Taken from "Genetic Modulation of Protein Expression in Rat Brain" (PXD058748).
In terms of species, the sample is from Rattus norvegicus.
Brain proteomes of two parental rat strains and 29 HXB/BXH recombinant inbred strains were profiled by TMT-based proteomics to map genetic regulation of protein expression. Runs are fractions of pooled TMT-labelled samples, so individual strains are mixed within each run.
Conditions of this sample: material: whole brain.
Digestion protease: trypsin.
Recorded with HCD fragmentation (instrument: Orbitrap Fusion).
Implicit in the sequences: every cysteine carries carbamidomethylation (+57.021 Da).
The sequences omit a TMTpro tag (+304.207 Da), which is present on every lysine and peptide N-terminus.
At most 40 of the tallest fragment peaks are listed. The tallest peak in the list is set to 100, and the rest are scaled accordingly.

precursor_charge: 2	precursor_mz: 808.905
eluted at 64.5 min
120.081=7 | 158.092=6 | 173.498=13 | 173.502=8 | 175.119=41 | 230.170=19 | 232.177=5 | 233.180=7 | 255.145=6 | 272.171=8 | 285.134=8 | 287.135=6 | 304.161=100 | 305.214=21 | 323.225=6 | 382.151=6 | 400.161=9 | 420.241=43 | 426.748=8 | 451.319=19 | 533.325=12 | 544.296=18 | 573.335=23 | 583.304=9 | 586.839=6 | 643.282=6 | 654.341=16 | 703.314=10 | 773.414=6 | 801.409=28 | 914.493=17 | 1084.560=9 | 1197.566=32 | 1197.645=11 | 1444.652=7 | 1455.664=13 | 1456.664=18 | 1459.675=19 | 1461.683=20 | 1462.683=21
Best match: DYAFIHFDER, 0.99
Elemental formula: C69[13C]7H106N16[15N]2O21 | Precursor neutral mass: 1615.795 Da
Marked peaks:
175.119,y1
304.161,y2
703.314,y5
1197.566,y9
420.241,b1
583.304,b2
654.341,b3
801.409,b4
914.493,b5
158.092,y1-NH3
287.135,y2-NH3
773.414,a4
285.134,int. HF
400.161,int. HFD
120.081,immonium F
305.214,whole tag